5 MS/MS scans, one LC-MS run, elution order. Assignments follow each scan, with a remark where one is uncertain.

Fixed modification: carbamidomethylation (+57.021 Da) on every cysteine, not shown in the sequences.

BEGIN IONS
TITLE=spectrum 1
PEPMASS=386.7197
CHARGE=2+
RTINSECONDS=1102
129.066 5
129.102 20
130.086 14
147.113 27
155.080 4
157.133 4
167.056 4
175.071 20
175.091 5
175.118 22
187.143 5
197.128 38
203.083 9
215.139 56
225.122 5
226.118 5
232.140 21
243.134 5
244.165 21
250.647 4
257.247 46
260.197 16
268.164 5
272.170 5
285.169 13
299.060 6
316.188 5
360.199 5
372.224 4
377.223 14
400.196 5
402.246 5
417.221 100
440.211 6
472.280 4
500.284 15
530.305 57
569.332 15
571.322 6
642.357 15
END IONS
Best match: ELLGQGR (confidence 90%)
PTMs: none | Formula: C32H57N11O11 | Theoretical neutral mass: 771.4239 Da | Backbone bonds with an ion: 5 of 6 | Residues whose order the peaks leave open: E1-L2
Peak identities: y4 = 417.221, y5 = 530.305, a2 = 215.139, y1 = 175.118, y2 = 232.140, b2 = 243.134, b2-H2O = 225.122, y3 = 360.199, y4-NH3 = 400.196

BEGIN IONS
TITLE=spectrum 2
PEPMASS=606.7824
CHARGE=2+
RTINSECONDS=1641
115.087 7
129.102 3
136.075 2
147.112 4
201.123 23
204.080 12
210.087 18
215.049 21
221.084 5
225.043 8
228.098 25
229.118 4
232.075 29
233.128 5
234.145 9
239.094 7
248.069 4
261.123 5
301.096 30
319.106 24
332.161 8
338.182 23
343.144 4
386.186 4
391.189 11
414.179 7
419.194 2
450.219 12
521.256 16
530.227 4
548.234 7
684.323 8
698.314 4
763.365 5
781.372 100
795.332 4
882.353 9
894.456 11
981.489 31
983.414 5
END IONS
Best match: unknown

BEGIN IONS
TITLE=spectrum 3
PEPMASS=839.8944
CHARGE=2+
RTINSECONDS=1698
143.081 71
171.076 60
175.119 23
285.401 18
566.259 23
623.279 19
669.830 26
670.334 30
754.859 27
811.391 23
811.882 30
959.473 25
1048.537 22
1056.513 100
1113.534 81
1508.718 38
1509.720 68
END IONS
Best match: unknown

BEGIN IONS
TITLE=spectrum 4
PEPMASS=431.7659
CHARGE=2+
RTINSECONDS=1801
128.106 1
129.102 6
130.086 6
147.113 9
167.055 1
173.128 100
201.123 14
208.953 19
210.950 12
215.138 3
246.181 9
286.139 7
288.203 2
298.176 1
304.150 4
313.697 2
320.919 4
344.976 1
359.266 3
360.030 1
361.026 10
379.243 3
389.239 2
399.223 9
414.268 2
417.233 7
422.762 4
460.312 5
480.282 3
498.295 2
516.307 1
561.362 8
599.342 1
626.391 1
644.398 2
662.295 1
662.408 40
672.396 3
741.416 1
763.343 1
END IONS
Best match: no peptide assigned

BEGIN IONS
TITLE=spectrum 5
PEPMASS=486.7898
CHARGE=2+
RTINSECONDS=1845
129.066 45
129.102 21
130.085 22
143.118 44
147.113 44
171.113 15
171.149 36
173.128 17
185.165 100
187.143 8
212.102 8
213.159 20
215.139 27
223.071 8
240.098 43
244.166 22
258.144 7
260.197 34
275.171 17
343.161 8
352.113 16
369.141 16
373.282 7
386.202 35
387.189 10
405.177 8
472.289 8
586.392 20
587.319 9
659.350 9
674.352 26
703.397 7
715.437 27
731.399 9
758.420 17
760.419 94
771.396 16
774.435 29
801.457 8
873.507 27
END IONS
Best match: VIGSELVQK (confidence 95%)
PTMs: none | Formula: C43H77N11O14 | Theoretical neutral mass: 971.5651 Da | Backbone bonds with an ion: 6 of 8 | Protein match: 26S proteasome regulatory subunit 7 (PSMC2, A0A8C0NDH3) | Residues whose order the peaks leave open: S4-E5, L6-V7
Peak identities: a2 = 185.165, y7 = 760.419, y1 = 147.113, y8 = 873.507, y1-NH3 = 130.085, y4^2 = 244.166, y1-H2O = 129.102, b2 = 213.159, y2 = 275.171, int(IGSE) = 387.189, y2-NH3 = 258.144, y6 = 703.397

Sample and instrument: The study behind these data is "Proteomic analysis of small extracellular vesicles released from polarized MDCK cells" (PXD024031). Sampled organism(s): Canis lupus familiaris. Sample conditions: strain: MDCK; material: small extracellular vesicles (100,000 g pellet) from conditioned medium; medium: culture medium without fetal bovine serum. Digested with trypsin. Source instrument: Q Exactive.